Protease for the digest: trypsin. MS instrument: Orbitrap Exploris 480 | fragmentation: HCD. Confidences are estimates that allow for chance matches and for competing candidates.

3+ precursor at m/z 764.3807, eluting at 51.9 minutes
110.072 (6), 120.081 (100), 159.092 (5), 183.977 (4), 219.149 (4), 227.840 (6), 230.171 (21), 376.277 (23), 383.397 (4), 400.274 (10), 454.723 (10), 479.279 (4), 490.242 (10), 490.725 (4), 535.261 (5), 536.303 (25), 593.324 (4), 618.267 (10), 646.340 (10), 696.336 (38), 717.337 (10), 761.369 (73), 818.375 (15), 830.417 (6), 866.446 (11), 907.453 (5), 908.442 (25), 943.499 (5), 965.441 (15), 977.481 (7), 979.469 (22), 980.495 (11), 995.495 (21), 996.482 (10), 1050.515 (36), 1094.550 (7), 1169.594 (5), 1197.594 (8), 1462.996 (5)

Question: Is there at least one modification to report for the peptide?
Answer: Yes, the peptide has a TMT 6/10/11-plex tag on the N-terminus, acetylation on K12, carbamidomethylation on C13, carbamidomethylation on C14 and a TMT 6/10/11-plex tag on K15.

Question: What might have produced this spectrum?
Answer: (+229.16)-AVMDDFAAFVEK(+42.01)C(+57.02)C(+57.02)K(+229.16) - 90%

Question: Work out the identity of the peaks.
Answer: 120.081 imm. F, 230.171 whole tag, 376.277 y1, 400.274 b2, 536.303 y2, 646.340 b4, 696.336 y3, 761.369 b5, 866.446 y4, 908.442 b6, 977.481 y5-H2O, 979.469 b7, 995.495 y5, 1050.515 b8, 1094.550 y6, 1197.594 b9

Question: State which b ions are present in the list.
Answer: b2, b4, b5, b6, b7, b8 and b9.

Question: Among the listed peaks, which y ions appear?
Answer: y1, y2, y3, y4, y5 and y6.

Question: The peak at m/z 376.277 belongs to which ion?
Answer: It is y1 at m/z 376.277: the last residue (K), charge 1+.

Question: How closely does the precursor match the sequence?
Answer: The theoretical m/z is 764.3807, which gives an error of 0.0 ppm.